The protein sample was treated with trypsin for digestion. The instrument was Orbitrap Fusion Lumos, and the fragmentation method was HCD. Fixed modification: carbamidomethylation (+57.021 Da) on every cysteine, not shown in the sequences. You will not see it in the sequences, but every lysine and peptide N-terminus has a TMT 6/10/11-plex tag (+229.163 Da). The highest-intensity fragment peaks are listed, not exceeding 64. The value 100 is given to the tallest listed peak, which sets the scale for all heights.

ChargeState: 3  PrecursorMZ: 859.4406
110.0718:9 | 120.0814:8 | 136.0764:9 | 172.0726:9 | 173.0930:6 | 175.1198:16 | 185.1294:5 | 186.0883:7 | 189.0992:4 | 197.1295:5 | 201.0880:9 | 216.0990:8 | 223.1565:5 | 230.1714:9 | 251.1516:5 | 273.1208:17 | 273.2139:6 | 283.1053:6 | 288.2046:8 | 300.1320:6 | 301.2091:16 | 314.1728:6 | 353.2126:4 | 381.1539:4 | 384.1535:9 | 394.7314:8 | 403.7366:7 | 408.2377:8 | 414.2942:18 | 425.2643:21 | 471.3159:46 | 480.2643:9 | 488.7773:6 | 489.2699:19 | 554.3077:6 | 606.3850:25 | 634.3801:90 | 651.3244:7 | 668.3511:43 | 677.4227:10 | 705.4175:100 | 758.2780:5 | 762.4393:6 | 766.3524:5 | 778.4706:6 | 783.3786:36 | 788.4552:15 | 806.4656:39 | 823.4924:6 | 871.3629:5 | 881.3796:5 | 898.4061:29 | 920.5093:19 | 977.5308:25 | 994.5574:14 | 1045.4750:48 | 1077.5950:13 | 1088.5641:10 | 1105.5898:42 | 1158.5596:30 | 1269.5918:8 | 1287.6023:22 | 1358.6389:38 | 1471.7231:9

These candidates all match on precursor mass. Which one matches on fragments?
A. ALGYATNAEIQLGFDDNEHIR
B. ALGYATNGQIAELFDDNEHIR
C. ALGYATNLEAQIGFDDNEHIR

B
Matched b and y ions: 15 for A, 21 for B and 15 for C.

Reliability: firm
Peak annotations: 110.0718 imm H; 120.0814 imm F; 136.0764 imm Y; 172.0726 internal NG; 173.0930 internal AT; 175.1198 y1; 185.1294 internal IA; 186.0883 internal GQ; 201.0880 internal AE; 216.0990 internal TN; 223.1565 internal HI-CO; 230.1714 whole tag; 251.1516 internal HI; 273.1208 internal TNG; 273.2139 a1; 288.2046 y2; 300.1320 internal NGQ; 301.2091 b1; 314.1728 internal IAE; 381.1539 internal NEH; 408.2377 y3-NH3; 414.2942 b2; 425.2643 y3; 471.3159 b3; 554.3077 y4; 606.3850 a4; 634.3801 b4; 651.3244 y5-NH3; 668.3511 y5; 677.4227 a5; 705.4175 b5; 766.3524 y6-NH3; 778.4706 a6; 783.3786 y6; 788.4552 b6-H2O; 806.4656 b6; 881.3796 y7-NH3; 898.4061 y7; 920.5093 b7; 977.5308 b8; 1045.4750 y8; 1077.5950 a9; 1088.5641 b9-NH3; 1105.5898 b9; 1158.5596 y9; 1269.5918 y10-H2O; 1287.6023 y10; 1358.6389 y11; 1471.7231 y12